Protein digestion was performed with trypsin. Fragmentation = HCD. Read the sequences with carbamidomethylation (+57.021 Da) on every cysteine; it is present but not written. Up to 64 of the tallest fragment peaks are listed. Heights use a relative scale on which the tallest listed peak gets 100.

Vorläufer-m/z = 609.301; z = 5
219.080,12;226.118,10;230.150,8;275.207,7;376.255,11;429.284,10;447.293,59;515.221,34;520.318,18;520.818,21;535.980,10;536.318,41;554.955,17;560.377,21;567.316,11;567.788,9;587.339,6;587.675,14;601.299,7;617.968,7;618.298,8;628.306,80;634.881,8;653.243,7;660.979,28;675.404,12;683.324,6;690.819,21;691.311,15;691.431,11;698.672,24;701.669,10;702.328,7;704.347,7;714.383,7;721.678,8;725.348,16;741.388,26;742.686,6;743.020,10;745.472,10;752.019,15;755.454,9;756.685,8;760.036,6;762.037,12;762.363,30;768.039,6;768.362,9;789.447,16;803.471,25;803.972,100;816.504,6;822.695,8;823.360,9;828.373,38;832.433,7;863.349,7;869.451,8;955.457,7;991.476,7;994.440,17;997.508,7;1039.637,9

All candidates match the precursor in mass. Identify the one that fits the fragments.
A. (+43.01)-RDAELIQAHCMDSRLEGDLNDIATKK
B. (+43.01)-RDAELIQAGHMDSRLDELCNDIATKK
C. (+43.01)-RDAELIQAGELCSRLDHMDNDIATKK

It is B, (+43.01)-RDAELIQAGHMDSRLDELCNDIATKK. The number of matched b and y ions is 15 for A, 22 for B and 16 for C.

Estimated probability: 99%
Assigned peaks: y2 +KK 275.207 | y3 +T 376.255 | y4 +A 447.293 | y5 +I 560.377 | y6 +D 675.404 | y7 +N 789.447 | y14³⁺ 554.955 | y18³⁺ 701.669 | y19³⁺ +A 725.348 | y20³⁺ +Q 768.039 | b4 515.221 | b5 +L 628.306 | b6 +I 741.388 | b7 +Q 869.451 | b9 +AG 997.508 | b10²⁺ +H 567.788 | b12²⁺ +MD 690.819 | b16³⁺ 617.968 | b17³⁺ +E 660.979 | b18³⁺ +L 698.672 | b19³⁺ +C 752.019 | b21³⁺ +ND 828.373 | y4-H2O 429.284 | int(TK) 230.150 | b16³⁺+i 618.298